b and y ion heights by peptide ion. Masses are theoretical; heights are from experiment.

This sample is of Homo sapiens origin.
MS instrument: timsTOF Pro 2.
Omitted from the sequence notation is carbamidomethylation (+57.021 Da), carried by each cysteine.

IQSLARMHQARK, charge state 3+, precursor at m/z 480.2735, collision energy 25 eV
335.206[7] <b6++>
499.277[23] <y8++>
555.819[44] <y9++>
599.335[100] <y10++>
639.369[21] <y5+>
663.365[38] <y11++>
669.404[16] <b6+>
770.409[17] <y6+>

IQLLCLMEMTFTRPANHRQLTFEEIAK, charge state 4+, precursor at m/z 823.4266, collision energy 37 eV
242.150[63] <b2+>
355.234[58] <b3+>
468.318[76] <b4+>
628.349[37] <b5+>
741.433[44] <b6+>
819.414[100] <b13++>
827.439[52] <y14++>
872.473[42] <b7+>
1078.578[25] <y9+>
1210.113[39] <y20++>
1275.633[18] <y21++>
1480.733[30] <b24++>

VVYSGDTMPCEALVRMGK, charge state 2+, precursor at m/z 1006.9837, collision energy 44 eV
449.239[45] <b4+>
590.344[58] <y5+>
621.288[100] <b6+>
853.376[33] <b8+>
1160.591[85] <y10+>
1291.632[24] <y11+>

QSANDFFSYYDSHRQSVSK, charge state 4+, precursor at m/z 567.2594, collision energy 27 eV
234.145[45] <y2+>
333.213[21] <y3+>
421.236[31] <y7++>
464.752[25] <y8++>
516.205[27] <b5+>
522.265[44] <y9++>
548.304[28] <y5+>
603.797[27] <y10++>
663.273[14] <b6+>
685.328[35] <y11++>
704.405[19] <y6+>
728.844[100] <y12++>
802.379[13] <y13++>
810.342[39] <b7+>
897.374[30] <b8+>
928.496[12] <y8+>
990.448[21] <y16++>
1206.586[6] <y10+>
1369.650[3] <y11+>

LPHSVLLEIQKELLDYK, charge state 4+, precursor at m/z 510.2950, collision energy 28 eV
310.176[70] <y2+>
324.197[6] <b6++>
348.203[58] <b3+>
435.235[47] <b4+>
518.787[83] <y8++>
534.303[6] <b5+>
538.287[100] <y4+>
639.851[52] <y10++>
647.388[20] <b6+>
694.401[59] <b12++>
696.393[77] <y11++>
760.472[19] <b7+>
780.414[55] <y6+>
889.514[44] <b8+>
908.509[21] <y7+>
1002.598[60] <b9+>
1036.567[30] <y8+>
1149.651[42] <y9+>

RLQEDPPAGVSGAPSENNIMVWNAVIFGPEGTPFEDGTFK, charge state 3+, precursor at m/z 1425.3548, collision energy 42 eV
452.250[100] <y4+>
567.277[54] <y5+>
940.441[39] <y8+>
963.468[100] <y18++>
1207.607[8] <b12+>
1447.219[47] <b27++>
1528.695[51] <y14+>

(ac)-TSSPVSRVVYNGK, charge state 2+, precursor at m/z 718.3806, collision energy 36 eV
318.177[86] <y3+>
481.241[81] <y4+>
601.283[38] <b6+>
757.384[100] <b7+>
856.452[65] <b8+>
922.510[67] <y8+>
955.521[48] <b9+>
1118.584[73] <b10+>
1118.632[61] <y10+>
1232.627[71] <b11+>

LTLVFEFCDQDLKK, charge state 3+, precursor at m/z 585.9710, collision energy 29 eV
328.223[48] <b3+>
388.292[85] <y3+>
453.721[84] <y7++>
527.255[56] <y8++>
631.377[69] <y5+>
665.311[79] <y10++>
714.845[64] <y11++>
746.404[70] <y6+>
771.387[66] <y12++>
821.911[100] <y13++>
906.435[38] <y7+>
1053.503[37] <y8+>
1182.546[30] <y9+>